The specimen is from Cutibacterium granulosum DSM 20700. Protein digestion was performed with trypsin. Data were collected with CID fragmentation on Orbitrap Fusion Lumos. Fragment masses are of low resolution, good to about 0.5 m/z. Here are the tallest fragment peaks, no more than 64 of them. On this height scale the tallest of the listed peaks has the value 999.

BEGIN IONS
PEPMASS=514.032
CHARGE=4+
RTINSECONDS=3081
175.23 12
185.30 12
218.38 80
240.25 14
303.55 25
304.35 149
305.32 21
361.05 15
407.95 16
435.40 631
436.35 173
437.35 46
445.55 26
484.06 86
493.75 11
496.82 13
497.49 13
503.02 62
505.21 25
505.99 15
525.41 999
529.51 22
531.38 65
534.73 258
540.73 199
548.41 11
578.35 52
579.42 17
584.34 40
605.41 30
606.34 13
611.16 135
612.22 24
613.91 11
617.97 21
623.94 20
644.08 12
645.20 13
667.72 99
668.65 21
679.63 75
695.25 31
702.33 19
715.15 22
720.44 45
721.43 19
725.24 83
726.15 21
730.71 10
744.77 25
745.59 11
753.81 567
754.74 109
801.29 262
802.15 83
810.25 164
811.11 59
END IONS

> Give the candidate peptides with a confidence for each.
LAIRPQHLQYLDGLMER 99%

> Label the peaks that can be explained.
y2 (304.35), y3 (435.40), y3 2+ (218.38), y5 (605.41), y5 2+ (303.55), y6 (720.44), b6 (679.63), b9 2+ (529.51), b10 2+ (611.16), b11 2+ (667.72), b12 2+ (725.24), b12 3+ (484.06), b13 2+ (753.81), b14 2+ (810.25), b14 3+ (540.73), y4-NH3 (531.38), y3 isotope (436.35), y5 isotope (606.34), y6 isotope (721.43)

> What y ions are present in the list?
y2, y3, y5 and y6.

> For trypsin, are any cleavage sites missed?
The peptide contains none.